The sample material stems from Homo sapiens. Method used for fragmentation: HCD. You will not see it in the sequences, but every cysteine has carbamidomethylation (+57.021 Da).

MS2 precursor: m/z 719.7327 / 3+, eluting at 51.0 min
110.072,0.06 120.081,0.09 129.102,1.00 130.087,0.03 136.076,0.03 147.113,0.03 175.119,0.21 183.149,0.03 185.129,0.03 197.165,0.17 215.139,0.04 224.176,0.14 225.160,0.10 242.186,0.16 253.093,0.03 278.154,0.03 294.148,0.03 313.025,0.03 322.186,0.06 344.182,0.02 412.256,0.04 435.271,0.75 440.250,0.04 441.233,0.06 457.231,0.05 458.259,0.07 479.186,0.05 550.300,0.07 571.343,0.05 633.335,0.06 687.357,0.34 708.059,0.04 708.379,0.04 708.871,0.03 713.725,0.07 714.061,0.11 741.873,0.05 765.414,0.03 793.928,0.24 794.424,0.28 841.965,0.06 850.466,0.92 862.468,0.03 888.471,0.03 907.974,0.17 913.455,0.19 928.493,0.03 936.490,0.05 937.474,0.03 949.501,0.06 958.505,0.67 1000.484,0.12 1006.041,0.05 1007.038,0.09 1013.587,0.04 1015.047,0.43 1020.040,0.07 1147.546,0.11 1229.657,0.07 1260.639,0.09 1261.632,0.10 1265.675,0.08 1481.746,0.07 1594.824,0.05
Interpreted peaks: 1260.639 is y10, 708.871 is y11++ +R, 765.414 is y12++ +I, 793.928 is y13++ +G, 850.466 is y14++ +I, 907.974 is y15++ +D, 958.505 is y16++ +T, 1015.047 is y17++ +L, 242.186 is b2 +KL, 458.259 is b4 +TD, 571.343 is b5 +I, 841.965 is y14-NH3++, 949.501 is y16-H2O++, 1006.041 is y17-H2O++, 224.176 is b2-H2O, 225.160 is b2-NH3, 440.250 is b4-H2O, 441.233 is b4-NH3, 713.725 is parent-H2O+++, 714.061 is parent-NH3+++, 215.139 is internal LT, 253.093 is internal HD, 479.186 is internal PEHD, 110.072 is imm. H, 120.081 is imm. F, 794.424 is y13++ 13C, 1261.632 is y10 13C
Leading candidate: KLTDIGIRRIFSPEHDIF (prob. 90%)
Mods: none; Theoretical neutral mass: 2156.1742 Da; Bond coverage: 8 of 17; Species: Homo sapiens; Precursor neutral mass: 2156.176 Da; Order not shown by the fragments: R9-F18